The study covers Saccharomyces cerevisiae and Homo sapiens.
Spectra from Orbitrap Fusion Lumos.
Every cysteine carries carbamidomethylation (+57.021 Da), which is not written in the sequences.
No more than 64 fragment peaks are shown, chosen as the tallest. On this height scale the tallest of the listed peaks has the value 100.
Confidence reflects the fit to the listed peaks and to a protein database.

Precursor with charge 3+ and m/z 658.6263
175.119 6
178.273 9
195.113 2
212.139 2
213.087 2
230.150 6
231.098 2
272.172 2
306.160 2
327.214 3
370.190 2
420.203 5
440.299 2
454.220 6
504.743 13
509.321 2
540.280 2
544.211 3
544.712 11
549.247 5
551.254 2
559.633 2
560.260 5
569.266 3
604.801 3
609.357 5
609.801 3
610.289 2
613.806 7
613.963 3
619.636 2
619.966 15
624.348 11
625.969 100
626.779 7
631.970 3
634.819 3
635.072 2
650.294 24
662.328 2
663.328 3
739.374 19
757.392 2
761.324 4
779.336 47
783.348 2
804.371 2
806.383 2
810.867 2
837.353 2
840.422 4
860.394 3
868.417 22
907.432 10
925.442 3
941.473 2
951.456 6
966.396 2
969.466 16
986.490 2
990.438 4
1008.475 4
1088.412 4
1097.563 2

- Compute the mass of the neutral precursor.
  1972.857 Da, from (m/z − 1.00728) × 3.

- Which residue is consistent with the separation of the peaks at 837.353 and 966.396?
  The interval measures 129.043 and matches glutamate (E), residue mass 129.043.

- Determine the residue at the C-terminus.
  Arginine, R.

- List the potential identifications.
  RVALS(ph)DDETKETENMR - 0.99

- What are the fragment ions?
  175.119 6 y1
178.273 9 ?
195.113 2 ?
212.139 2 b4-NH3++
213.087 2 internal ET-H2O
230.150 6 internal TK
231.098 2 internal ET
272.172 2 ?
306.160 2 y2
327.214 3 b3
370.190 2 b7-H3PO4++
420.203 5 y3
440.299 2 b4
454.220 6 y7++
504.743 13 y8++
509.321 2 b5-H3PO4
540.280 2 ?
544.211 3 ?
544.712 11 ?
549.247 5 y4
551.254 2 ?
559.633 2 ?
560.260 5 y9-H2O++
569.266 3 y9++
604.801 3 ?
609.357 5 ?
609.801 3 ?
610.289 2 ?
613.806 7 b11-H3PO4++
613.963 3 ?
619.636 2 ?
619.966 15 ?
624.348 11 b6-H3PO4
625.969 100 precursor-H3PO4+++
626.779 7 y10++
631.970 3 ?
634.819 3 ?
635.072 2 ?
650.294 24 y5
662.328 2 ?
663.328 3 ?
739.374 19 b7-H3PO4
757.392 2 ?
761.324 4 y6-H2O
779.336 47 y6
783.348 2 ?
804.371 2 ?
806.383 2 ?
810.867 2 y14-H3PO4++
837.353 2 b7
840.422 4 ?
860.394 3 y15-H3PO4++
868.417 22 b8-H3PO4
907.432 10 y7
925.442 3 ?
941.473 2 ?
951.456 6 ?
966.396 2 b8
969.466 16 b9-H3PO4
986.490 2 ?
990.438 4 ?
1008.475 4 y8
1088.412 4 ?
1097.563 2 b10-H3PO4

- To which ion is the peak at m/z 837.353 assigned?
  m/z 837.353, ion b7, the first 7 residues (RVALSDD), charge 1+.

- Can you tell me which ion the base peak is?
  It is precursor-H3PO4+++ at m/z 625.969: the whole peptide after loss of phosphoric acid.